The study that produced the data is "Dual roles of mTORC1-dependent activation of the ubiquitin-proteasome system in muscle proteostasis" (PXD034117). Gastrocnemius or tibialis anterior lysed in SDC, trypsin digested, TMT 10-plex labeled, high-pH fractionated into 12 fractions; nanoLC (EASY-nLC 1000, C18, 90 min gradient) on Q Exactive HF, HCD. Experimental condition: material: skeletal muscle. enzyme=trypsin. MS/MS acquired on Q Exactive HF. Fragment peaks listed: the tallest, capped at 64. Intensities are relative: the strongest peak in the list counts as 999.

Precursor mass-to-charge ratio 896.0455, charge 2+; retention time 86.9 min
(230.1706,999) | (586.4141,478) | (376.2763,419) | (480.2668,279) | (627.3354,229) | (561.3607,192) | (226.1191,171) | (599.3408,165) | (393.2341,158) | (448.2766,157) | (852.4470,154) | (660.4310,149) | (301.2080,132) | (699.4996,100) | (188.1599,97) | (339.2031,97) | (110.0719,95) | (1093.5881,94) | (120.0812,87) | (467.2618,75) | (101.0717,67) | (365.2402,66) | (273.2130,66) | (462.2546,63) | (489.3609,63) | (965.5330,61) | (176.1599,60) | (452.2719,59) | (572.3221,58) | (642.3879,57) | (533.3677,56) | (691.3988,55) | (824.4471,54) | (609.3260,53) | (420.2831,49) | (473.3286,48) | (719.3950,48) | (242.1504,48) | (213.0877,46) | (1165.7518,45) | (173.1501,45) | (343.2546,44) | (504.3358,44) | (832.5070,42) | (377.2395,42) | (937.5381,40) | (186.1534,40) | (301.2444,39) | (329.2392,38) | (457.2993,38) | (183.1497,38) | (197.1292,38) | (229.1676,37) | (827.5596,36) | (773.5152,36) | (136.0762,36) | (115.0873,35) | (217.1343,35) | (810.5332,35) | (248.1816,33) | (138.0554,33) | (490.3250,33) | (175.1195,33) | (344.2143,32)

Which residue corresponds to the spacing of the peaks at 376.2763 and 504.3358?
The gap amounts to 128.0595; the matching residue is glutamine (Q) at residue mass 128.0586.

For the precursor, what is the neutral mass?
The expression (m/z − 1.00728) × 2 evaluates to 1790.076 Da.

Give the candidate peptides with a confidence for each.
(tmt)-AFLVIADSLQQK(tmt)
Conf.: high, 99%

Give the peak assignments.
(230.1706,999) [intact tag] | (586.4141,478) [?] | (376.2763,419) [y1+] | (480.2668,279) [?] | (627.3354,229) [?] | (561.3607,192) [b3+] | (226.1191,171) [?] | (599.3408,165) [?] | (393.2341,158) [?] | (448.2766,157) [b2+] | (852.4470,154) [?] | (660.4310,149) [b4+] | (301.2080,132) [b1+] | (699.4996,100) [?] | (188.1599,97) [?] | (339.2031,97) [?] | (110.0719,95) [?] | (1093.5881,94) [?] | (120.0812,87) [imm F] | (467.2618,75) [?] | (101.0717,67) [imm Q] | (365.2402,66) [?] | (273.2130,66) [a1+] | (462.2546,63) [?] | (489.3609,63) [?] | (965.5330,61) [?] | (176.1599,60) [?] | (452.2719,59) [?] | (572.3221,58) [?] | (642.3879,57) [?] | (533.3677,56) [a3+] | (691.3988,55) [?] | (824.4471,54) [?] | (609.3260,53) [?] | (420.2831,49) [a2+] | (473.3286,48) [?] | (719.3950,48) [?] | (242.1504,48) [?] | (213.0877,46) [?] | (1165.7518,45) [?] | (173.1501,45) [?] | (343.2546,44) [?] | (504.3358,44) [y2+] | (832.5070,42) [y5+] | (377.2395,42) [?] | (937.5381,40) [?] | (186.1534,40) [?] | (301.2444,39) [?] | (329.2392,38) [?] | (457.2993,38) [?] | (183.1497,38) [?] | (197.1292,38) [?] | (229.1676,37) [?] | (827.5596,36) [?] | (773.5152,36) [b5+] | (136.0762,36) [?] | (115.0873,35) [?] | (217.1343,35) [?] | (810.5332,35) [?] | (248.1816,33) [?] | (138.0554,33) [?] | (490.3250,33) [?] | (175.1195,33) [?] | (344.2143,32) [?]

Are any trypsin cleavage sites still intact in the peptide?
None present.

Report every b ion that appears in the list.
b1, b2, b3, b4 and b5.

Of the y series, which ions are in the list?
y1, y2 and y5.

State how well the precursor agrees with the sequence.
From the calculated m/z, 896.0427, an error of +3.2 ppm follows.